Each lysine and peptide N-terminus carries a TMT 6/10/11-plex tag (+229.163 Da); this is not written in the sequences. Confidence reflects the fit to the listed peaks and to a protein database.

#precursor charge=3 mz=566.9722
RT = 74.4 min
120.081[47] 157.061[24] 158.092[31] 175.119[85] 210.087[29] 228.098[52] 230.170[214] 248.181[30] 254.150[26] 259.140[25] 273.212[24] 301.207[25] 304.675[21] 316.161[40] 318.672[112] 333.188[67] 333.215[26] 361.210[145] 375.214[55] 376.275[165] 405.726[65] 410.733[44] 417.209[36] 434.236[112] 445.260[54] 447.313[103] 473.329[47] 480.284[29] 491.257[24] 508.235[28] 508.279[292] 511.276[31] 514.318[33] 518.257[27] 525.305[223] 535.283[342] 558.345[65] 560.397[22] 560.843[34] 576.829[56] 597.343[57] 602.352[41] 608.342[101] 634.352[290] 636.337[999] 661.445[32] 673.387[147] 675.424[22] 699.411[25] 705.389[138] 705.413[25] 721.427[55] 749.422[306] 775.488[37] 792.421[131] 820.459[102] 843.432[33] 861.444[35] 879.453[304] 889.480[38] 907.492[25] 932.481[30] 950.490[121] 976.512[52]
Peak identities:
y1 175.119
y3 333.188
y4 434.236
y5 535.283
y6 634.352
y7 705.389
y8 792.421
y9 879.453
y10 950.490
b1 361.210
b2 508.279
b3 636.337
b4 749.422
b5 820.459
b6 907.492
y1-NH3 158.092
y2-NH3 259.140
y3-NH3 316.161
y4-NH3 417.209
y5-NH3 518.257
y9-H2O 861.444
y10-H2O 932.481
b6-H2O 889.480
b7-H2O 976.512
a1 333.215
a2 480.284
a3 608.342
a4 721.427
immonium F 120.081
cleaved tag 230.170
Possible peptides:
- MFQIASSAVTTGTR | 99%
Modifications: only the fixed ones
Molecular formula: C70[13C]4H124N19[15N]O23S
Error: -1.5 ppm
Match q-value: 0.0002
Protein: Plexin A, isoform A (PlexA, Q9V491)
Observed mass: 1697.895 Da

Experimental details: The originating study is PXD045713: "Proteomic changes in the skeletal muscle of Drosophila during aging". The sample material stems from Drosophila melanogaster. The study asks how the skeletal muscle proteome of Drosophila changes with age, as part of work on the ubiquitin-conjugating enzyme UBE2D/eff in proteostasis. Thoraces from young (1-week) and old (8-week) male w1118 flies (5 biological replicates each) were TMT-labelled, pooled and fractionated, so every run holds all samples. The sample: run type: fraction series; strain: w1118; material: thorax (skeletal muscle), male; mixed conditions: age 1 week and 8 weeks; fraction: 13. Peptides were generated by digestion with trypsin. MS/MS on Orbitrap Fusion, fragmentation by HCD.